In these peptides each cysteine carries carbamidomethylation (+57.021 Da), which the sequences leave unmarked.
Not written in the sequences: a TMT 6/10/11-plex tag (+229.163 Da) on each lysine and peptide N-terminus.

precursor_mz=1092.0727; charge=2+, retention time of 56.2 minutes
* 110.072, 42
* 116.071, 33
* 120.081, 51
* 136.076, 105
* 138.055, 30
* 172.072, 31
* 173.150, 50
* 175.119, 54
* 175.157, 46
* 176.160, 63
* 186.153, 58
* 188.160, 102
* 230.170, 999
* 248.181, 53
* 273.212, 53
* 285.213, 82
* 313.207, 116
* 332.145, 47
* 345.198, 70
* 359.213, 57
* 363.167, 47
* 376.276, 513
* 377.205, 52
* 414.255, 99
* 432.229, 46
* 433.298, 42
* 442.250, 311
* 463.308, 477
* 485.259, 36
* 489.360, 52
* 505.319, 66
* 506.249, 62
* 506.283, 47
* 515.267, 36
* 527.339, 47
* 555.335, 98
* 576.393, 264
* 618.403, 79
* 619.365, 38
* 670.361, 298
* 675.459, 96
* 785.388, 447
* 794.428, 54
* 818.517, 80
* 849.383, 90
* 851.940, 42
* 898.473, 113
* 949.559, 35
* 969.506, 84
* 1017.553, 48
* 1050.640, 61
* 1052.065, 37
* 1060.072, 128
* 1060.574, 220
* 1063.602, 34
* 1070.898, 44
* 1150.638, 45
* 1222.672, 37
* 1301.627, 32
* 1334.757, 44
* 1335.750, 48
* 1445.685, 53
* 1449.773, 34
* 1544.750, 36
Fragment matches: 230.170 is intact tag, 376.276 is y_1, 377.205 is b_1, 442.250 is b_2-CH4SO, 463.308 is y_2, 506.249 is b_2, 555.335 is b_3-CH4SO, 576.393 is y_3, 670.361 is b_4-CH4SO, 675.459 is y_4, 785.388 is b_5-CH4SO, 818.517 is y_5, 849.383 is b_5, 898.473 is b_6-CH4SO, 949.559 is y_6, 969.506 is b_7-CH4SO, 1060.072 is prec-CH4SO++, 1060.574 is prec-CH4SO++ iso1, 1063.602 is y_7, 1150.638 is y_8, 1301.627 is b_10-CH4SO, 1334.757 is y_10, 1335.750 is y_10 iso1, 1449.773 is y_11
Candidate sequences:
  M[+15.9949]EIDDLASNME[+14.0157]VISK, probability 90%
Monoisotopic mass: 2182.1267 Da; Precursor error: +1.9 ppm; Matched intensity: 68%; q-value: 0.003; Neutral mass: 2182.131 Da; Stretches of unproven order: I3-D4, L6-A7

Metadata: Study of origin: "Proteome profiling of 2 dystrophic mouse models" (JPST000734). This sample is of Mus musculus origin. The sample: strain: C57BL/6 background; material: tibialis anterior muscle; health: mixed: healthy and Duchenne muscular dystrophy models; multiplexed genotypes: wild type, mdx, mdx52 (3 mice each); fraction: IEF fraction 17. Enzymatic digestion was performed using trypsin. MS/MS on Q Exactive, fragmentation by HCD.